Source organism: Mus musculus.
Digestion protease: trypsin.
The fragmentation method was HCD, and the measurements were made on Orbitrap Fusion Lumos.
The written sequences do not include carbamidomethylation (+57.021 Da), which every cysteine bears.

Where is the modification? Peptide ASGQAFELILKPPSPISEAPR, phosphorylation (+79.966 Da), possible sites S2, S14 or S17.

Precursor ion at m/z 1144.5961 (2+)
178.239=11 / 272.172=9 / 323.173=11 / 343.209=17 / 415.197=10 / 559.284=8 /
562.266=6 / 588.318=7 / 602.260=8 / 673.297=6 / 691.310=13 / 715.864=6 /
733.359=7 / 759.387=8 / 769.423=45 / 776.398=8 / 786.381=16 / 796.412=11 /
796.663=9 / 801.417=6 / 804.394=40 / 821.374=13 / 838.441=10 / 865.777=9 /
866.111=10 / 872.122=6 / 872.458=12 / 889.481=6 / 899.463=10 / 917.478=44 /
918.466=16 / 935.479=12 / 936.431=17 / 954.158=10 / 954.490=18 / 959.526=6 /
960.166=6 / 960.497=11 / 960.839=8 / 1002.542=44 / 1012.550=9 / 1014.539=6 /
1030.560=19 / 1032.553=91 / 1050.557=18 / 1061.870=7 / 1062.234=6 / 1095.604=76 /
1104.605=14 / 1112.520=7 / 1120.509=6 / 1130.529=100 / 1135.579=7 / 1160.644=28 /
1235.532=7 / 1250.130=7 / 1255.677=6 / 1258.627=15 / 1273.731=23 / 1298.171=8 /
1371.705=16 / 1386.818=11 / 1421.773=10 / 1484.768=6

It is S14, and not S17, that fits y5 at 559.284 and y7 at 769.423. S14, not S2, is consistent with b8 at 804.394, b9 at 917.478 and y10 at 1130.529. The site turns out to be S14: ASGQAFELILKPPS[Phospho]PISEAPR.

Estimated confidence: 99%
Assigned peaks: 272.172 is y2, 343.209 is y3, 415.197 is b5, 559.284 is y5, 562.266 is b6, 673.297 is b7-H2O, 691.310 is b7, 769.423 is y7, 776.398 is a8, 786.381 is b8-H2O, 804.394 is b8, 838.441 is y8-H3PO4, 889.481 is a9, 899.463 is b9-H2O, 917.478 is b9, 936.431 is y8, 1012.550 is b10-H2O, 1030.560 is b10, 1032.553 is y10-H3PO4, 1095.604 is precursor-H3PO4(2+), 1112.520 is y10-H2O, 1130.529 is y10, 1135.579 is precursor-H2O(2+), 1160.644 is y11-H3PO4, 1258.627 is y11, 1273.731 is y12-H3PO4, 1371.705 is y12, 1386.818 is y13-H3PO4, 1421.773 is b14-H3PO4